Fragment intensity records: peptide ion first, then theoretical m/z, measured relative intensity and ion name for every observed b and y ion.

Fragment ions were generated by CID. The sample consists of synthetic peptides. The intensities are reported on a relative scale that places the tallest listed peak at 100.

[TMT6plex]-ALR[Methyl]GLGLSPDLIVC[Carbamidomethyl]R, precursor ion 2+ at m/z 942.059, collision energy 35
301.2073 : 4 "b1"
335.1496 : 1 "y2"
414.2914 : 6 "b2"
434.2180 : 4 "y3"
506.3293 : 2 "b8^2+"
547.3021 : 4 "y4"
554.8557 : 2 "b9^2+"
584.4081 : 4 "b3"
612.3691 : 24 "b10^2+"
641.4296 : 2 "b4"
660.3862 : 100 "y5"
668.9111 : 12 "b11^2+"
725.4532 : 20 "b12^2+"
735.4165 : 2 "y13^2+"
754.5137 : 2 "b5"
774.9874 : 3 "b13^2+"
775.4131 : 8 "y6"
791.9585 : 3 "y14^2+"
811.5352 : 3 "b6"
855.0027 : 9 "b14^2+"
872.4658 : 8 "y7"
924.6192 : 23 "b7"
959.4979 : 4 "y8"
1011.6512 : 7 "b8"
1072.5819 : 2 "y9"
1108.7040 : 1 "b9"
1129.6034 : 5 "y10"
1223.7310 : 94 "b10"
1242.6875 : 4 "y11"
1299.7090 : 17 "y12"
1336.8149 : 4 "b11"
1449.8990 : 6 "b12"
1548.9675 : 5 "b13"
1708.9982 : 4 "b14"

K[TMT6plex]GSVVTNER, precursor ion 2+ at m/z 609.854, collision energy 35
175.1190 : 19 "y1"
301.1972 : 4 "b4^2+"
304.1616 : 7 "y2"
309.6639 : 3 "y5^2+"
350.7314 : 4 "b5^2+"
401.2552 : 15 "b6^2+"
415.2866 : 15 "b2"
418.2045 : 9 "y3"
431.2249 : 4 "y8^2+"
458.2767 : 8 "b7^2+"
502.3187 : 37 "b3"
519.2521 : 19 "y4"
522.7980 : 33 "b8^2+"
618.3206 : 12 "y5"
700.4555 : 100 "b5"
717.3890 : 7 "y6"
801.5032 : 33 "b6"
804.4210 : 12 "y7"
861.4424 : 5 "y8"
915.5461 : 29 "b7"
1044.5887 : 95 "b8"

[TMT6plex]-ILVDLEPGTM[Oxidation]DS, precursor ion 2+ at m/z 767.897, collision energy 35
343.2543 : 1 "b1"
368.1122 : 1 "y3"
555.4067 : 4 "b3"
623.2341 : 92 "y6"
752.2767 : 7 "y7"
783.5178 : 7 "b5"
912.5604 : 100 "b6"
980.3877 : 3 "y9"
1167.6823 : 2 "b9"

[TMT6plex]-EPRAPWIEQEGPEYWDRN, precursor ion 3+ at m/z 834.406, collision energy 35
289.1619 : 11 "y2"
306.6870 : 5 "b3^2+"
342.2055 : 2 "b4^2+"
359.2128 : 25 "b1"
404.1888 : 3 "y3"
483.7716 : 9 "b6^2+"
490.2170 : 2 "y7^2+"
540.3136 : 12 "b7^2+"
590.2681 : 15 "y4"
604.8349 : 33 "b8^2+"
612.3667 : 3 "b3"
668.8642 : 35 "b9^2+"
683.4038 : 2 "b4"
711.7997 : 2 "y11^2+"
733.3855 : 52 "b10^2+"
753.3315 : 29 "y5"
761.8962 : 34 "b11^2+"
768.3417 : 2 "y12^2+"
780.4565 : 1 "b5"
810.4226 : 5 "b12^2+"
861.3813 : 11 "y13^2+"
874.9439 : 35 "b13^2+"
882.3741 : 3 "y6"
956.4756 : 27 "b14^2+"
966.5359 : 6 "b6"
979.4268 : 15 "y7"
1023.4769 : 1 "y16^2+"
1036.4482 : 51 "y8"
1049.5153 : 9 "b15^2+"
1072.0032 : 86 "y17^2+"
1079.6199 : 8 "b7"
1107.0287 : 100 "b16^2+"
1165.4908 : 17 "y9"
1185.0792 : 3 "b17^2+"
1208.6625 : 9 "b8"
1293.5494 : 9 "y10"
1336.7211 : 2 "b9"
1422.5920 : 5 "y11"
1465.7637 : 4 "b10"
1522.7852 : 2 "b11"
1535.6761 : 1 "y12"
1818.8082 : 2 "y14"

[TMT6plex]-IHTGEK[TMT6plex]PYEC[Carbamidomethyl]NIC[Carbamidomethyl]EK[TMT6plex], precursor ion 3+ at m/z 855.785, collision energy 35
343.2543 : 22 "b1"
376.2757 : 23 "y1"
446.7416 : 1 "y5^2+"
480.3132 : 14 "b2"
505.3183 : 9 "y2"
526.7570 : 1 "y6^2+"
562.8450 : 38 "b6^2+"
581.3608 : 8 "b3"
591.2783 : 1 "y7^2+"
611.3714 : 2 "b7^2+"
638.3823 : 6 "b4"
665.3490 : 33 "y3"
672.8099 : 2 "y8^2+"
692.9031 : 16 "b8^2+"
721.3363 : 9 "y9^2+"
757.4244 : 43 "b9^2+"
767.4249 : 22 "b5"
778.4330 : 19 "y4"
837.4397 : 41 "b10^2+"
892.4760 : 10 "y5"
894.4612 : 30 "b11^2+"
899.9652 : 18 "y10^2+"
951.0032 : 11 "b12^2+"
964.4865 : 6 "y11^2+"
992.9973 : 57 "y12^2+"
1031.0186 : 10 "b13^2+"
1043.5211 : 47 "y13^2+"
1052.5066 : 25 "y6"
1095.5398 : 28 "b14^2+"
1112.0505 : 100 "y14^2+"
1124.6829 : 9 "b6"
1181.5492 : 8 "y7"
1344.6125 : 2 "y8"
1441.6653 : 30 "y9"
1513.8416 : 2 "b9"

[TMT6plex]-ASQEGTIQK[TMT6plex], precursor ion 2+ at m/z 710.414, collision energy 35
301.2073 : 28 "b1"
359.7367 : 6 "y4^2+"
376.2757 : 67 "y1"
388.2393 : 19 "b2"
504.3343 : 63 "y2"
516.2979 : 34 "b3"
516.7980 : 7 "y7^2+"
560.3140 : 2 "y8^2+"
617.4184 : 57 "y3"
645.3405 : 79 "b4"
702.3620 : 40 "b5"
718.4661 : 8 "y4"
775.4875 : 100 "y5"
803.4097 : 46 "b6"
904.5301 : 43 "y6"
916.4937 : 37 "b7"
1032.5887 : 13 "y7"
1044.5522 : 52 "b8"
1119.6207 : 56 "y8"